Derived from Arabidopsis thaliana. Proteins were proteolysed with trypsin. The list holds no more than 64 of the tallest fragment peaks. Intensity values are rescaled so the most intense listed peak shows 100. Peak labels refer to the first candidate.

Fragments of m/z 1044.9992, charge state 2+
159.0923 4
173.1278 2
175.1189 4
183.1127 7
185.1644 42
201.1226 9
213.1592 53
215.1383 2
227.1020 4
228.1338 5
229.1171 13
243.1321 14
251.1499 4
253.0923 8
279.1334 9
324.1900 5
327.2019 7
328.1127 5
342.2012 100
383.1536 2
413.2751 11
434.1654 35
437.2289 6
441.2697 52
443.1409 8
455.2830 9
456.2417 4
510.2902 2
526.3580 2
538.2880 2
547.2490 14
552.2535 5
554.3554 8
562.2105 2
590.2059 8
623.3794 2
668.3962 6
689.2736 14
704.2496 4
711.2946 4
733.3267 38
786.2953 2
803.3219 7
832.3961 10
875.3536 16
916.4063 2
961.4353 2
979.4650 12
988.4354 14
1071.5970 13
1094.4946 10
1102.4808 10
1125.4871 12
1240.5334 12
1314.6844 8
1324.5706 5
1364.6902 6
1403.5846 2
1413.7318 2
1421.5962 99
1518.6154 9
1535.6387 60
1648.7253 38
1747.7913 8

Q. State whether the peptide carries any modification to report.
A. No, none.

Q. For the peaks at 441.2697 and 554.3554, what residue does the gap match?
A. The spacing of 113.0857 matches leucine or isoleucine (L/I), whose residue mass is 113.0841.

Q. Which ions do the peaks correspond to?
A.
434.1654,y(3) +HDY
547.2490,y(4) +I
733.3267,y(5) +W
832.3961,y(6) +V
979.4650,y(7) +F
1094.4946,y(8) +D
1421.5962,y(11) +PDD
1535.6387,y(12) +N
1648.7253,y(13) +I
1747.7913,y(14) +V
213.1592,b(2) +VI
342.2012,b(3) +E
441.2697,b(4) +V
554.3554,b(5) +I
668.3962,b(6) +N
1403.5846,y(11)-H2O
1518.6154,y(12)-NH3
324.1900,b(3)-H2O
185.1644,a(2)
413.2751,a(4)
526.3580,a(5)
201.1226,int EV-CO
215.1383,int IE-CO
228.1338,int IN
229.1171,int EV
243.1321,int IE
251.1499,int IH
253.0923,int HD
327.2019,int VIN
328.1127,int PDD
437.2289,int WIH
443.1409,int PDDD
455.2830,int IEVI
456.2417,int EVIN
552.2535,int WIHD
590.2059,int PDDDF
689.2736,int PDDDFV
159.0923,Imm-W

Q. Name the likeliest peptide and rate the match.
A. VIEVINPDDDFVWIHDY
Confidence: 0.99

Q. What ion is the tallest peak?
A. The ion b(3) accounts for m/z 342.2012: the first 3 residues (VIE), charge 1+.

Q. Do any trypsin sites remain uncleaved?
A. It has none.

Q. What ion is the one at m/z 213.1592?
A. Peak m/z 213.1592 -> b(2): the first 2 residues (VI), charge 1+.